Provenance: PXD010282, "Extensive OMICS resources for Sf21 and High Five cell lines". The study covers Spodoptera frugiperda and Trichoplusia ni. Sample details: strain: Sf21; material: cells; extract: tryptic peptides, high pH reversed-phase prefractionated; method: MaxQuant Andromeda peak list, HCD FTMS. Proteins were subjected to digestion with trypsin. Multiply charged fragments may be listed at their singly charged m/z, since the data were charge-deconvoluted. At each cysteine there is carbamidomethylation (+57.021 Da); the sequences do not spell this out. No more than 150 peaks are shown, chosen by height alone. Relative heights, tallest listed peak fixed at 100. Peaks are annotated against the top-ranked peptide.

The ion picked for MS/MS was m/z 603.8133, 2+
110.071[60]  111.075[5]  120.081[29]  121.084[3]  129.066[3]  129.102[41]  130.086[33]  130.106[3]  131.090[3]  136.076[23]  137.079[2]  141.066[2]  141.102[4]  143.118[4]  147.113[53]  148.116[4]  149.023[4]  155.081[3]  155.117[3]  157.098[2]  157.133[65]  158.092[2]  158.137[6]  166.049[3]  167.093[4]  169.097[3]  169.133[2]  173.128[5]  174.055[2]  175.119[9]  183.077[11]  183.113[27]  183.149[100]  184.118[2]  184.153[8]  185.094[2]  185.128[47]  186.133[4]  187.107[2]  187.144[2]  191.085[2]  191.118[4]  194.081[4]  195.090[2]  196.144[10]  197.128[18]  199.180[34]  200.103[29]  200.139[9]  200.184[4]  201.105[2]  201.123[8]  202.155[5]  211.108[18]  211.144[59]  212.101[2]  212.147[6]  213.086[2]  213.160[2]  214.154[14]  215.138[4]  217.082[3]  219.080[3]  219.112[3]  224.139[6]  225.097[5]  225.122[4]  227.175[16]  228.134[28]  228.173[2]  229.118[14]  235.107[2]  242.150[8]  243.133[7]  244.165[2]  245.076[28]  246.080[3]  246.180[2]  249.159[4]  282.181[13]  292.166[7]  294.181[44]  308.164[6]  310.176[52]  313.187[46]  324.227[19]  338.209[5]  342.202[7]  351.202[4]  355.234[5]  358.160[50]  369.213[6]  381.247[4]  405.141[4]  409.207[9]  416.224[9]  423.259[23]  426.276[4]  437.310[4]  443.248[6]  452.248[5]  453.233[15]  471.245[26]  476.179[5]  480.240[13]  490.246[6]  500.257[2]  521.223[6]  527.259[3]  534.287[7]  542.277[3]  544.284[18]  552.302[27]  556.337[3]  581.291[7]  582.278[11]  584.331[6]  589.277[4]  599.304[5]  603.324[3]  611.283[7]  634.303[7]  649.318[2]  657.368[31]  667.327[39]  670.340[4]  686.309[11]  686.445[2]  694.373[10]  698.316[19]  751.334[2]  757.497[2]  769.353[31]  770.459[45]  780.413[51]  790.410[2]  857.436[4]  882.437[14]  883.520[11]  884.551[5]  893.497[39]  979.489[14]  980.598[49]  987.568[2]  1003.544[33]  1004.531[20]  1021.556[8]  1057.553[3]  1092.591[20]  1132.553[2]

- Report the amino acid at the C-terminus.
  It is lysine (K).

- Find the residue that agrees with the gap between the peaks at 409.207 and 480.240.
  The gap equals 71.033 and corresponds to alanine (A), which has a residue mass of 71.037.

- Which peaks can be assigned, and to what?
  120.081 -> immonium F | 121.084 -> immonium F iso1 | 129.102 -> y1-H2O | 130.086 -> y1-NH3 | 130.106 -> y1-H2O iso1 | 131.090 -> y1-NH3 iso1 | 147.113 -> y1 | 148.116 -> y1 iso1 | 200.139 -> a2 | 211.108 -> b2-NH3 | 228.134 -> b2 | 282.181 -> internal PLA | 294.181 -> y2 | 369.213 -> internal PLAS | 405.141 -> internal SMAD | 409.207 -> y3 | 480.240 -> y4 | 490.246 -> y9++ | 611.283 -> y5 | 698.316 -> y6 | 769.353 -> y7 | 780.413 -> b8-H2O | 882.437 -> y8 | 979.489 -> y9

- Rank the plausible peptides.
  LNPLASMADFK, 0.99